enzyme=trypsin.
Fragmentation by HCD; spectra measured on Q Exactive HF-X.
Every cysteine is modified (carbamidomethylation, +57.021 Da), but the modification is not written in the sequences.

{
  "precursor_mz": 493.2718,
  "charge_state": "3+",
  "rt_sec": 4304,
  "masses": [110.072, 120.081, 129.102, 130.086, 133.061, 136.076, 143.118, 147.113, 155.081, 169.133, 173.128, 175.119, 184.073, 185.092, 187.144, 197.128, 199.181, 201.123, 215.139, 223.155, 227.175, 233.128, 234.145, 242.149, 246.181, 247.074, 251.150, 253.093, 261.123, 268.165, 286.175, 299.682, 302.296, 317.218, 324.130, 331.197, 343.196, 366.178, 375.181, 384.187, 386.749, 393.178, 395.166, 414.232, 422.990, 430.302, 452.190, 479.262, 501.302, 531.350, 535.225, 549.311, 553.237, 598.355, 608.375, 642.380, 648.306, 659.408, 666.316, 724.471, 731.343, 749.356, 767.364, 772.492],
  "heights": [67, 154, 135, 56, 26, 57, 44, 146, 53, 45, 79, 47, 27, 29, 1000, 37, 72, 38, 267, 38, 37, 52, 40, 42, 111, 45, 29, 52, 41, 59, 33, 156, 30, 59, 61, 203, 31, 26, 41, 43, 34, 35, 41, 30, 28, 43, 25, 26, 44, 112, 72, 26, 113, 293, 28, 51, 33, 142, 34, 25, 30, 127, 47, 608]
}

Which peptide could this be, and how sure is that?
{"DHAAGTITLPGLPSK": 0.99}

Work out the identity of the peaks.
y_1 +K: 147.113
y_2 +S: 234.145
y_3 +P: 331.197
y_5 +GL: 501.302
y_6 +P: 598.355
y_6²⁺: 299.682
b_2 +DH: 253.093
b_3 +A: 324.130
b_4 +A: 395.166
b_5 +G: 452.190
b_6 +T: 553.237
b_7 +I: 666.316
b_8 +T: 767.364
b_8²⁺: 384.187
y_1-H2O: 129.102
y_1-NH3: 130.086
y_5-H2O²⁺: 242.149
b_6-H2O: 535.225
b_7-H2O: 648.306
b_8-H2O: 749.356
b_8-H2O²⁺: 375.181
internal LPG: 268.165
internal AGTI: 343.196
imm. H: 110.072
Likely co-fragmented peptide: TILQTLAVK (2+, m/z 493.82): b_2 215.139, y_2 246.181, y_3 317.218, y_4 430.302, y_5 531.350, y_6 659.408, y_7 772.492